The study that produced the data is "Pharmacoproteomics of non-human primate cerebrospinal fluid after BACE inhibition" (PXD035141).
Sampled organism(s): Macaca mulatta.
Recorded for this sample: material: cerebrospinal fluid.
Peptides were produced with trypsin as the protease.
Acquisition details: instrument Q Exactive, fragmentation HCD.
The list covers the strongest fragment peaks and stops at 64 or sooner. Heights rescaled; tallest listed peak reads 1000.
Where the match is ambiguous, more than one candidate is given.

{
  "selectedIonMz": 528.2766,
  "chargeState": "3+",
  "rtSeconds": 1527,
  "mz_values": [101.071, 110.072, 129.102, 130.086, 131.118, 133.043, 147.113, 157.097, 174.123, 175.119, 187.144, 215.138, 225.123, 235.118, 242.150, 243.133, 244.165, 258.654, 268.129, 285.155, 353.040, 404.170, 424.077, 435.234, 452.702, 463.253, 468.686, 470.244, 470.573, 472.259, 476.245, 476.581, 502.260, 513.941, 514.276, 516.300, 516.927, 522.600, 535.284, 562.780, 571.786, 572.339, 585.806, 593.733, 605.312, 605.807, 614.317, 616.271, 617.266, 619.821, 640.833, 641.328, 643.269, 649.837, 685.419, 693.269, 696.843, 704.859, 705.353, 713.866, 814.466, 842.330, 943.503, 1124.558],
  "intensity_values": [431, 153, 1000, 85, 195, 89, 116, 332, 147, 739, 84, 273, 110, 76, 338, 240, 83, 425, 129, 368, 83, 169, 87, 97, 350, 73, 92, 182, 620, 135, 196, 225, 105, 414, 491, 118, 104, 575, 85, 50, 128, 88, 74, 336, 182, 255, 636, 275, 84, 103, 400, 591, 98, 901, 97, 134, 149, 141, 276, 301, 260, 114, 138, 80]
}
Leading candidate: (+43.01)-LQAGTGRPQDANRR, 85%; else anything else, 15%
Mods: carbamylation on the N-terminus | Explained intensity: 54% | Cleavages seen: 7 of 13 | Precursor neutral mass: 1581.808 Da
Labelled peaks:
175.119: y1
516.300: y4
258.654: y4++
535.284: y9++
585.806: y10++
614.317: y11++
649.837: y12++
713.866: y13++
476.245: y13+++
157.097: b1
285.155: b2
704.859: b13++
605.312: y11-H2O++
605.807: y11-NH3++
640.833: y12-H2O++
641.328: y12-NH3++
705.353: y13-NH3++
268.129: b2-NH3
129.102: a1
522.600: precursor-NH3+++
101.071: imm(Q)
476.581: y13+++ 13C